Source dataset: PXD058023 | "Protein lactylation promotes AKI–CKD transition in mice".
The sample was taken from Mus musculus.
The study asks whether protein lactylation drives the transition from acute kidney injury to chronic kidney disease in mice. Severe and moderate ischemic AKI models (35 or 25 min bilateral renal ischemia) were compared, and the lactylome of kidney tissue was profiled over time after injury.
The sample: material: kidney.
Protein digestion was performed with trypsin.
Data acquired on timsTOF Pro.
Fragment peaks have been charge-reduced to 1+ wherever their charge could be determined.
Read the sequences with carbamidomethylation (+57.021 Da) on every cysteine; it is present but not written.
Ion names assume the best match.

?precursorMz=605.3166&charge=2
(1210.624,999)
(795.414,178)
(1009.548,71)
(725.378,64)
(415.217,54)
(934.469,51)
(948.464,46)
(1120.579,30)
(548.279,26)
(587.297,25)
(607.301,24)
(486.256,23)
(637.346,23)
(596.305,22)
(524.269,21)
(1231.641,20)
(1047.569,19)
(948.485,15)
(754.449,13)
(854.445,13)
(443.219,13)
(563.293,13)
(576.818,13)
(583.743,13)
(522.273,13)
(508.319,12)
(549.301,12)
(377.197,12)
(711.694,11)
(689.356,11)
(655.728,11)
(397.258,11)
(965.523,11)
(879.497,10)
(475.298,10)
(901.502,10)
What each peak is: 795.414 [y6], 1009.548 [y7], 415.217 [b3], 1120.579 [y8-H2O], 486.256 [b4], 637.346 [y4], 854.445 [b7-H2O]
Best match: AEK(hib)ASLWYR (prob. 0.90)
Monoisotopic mass: 1208.6190 Da
Error: -0.3 ppm
Share of listed intensity explained: 20%
Protein match: Gene model 561, (NCBI) (Smim26, Q3V460)
Residues: 3-11
Residues whose order the peaks leave open: A1-E2, L6-R9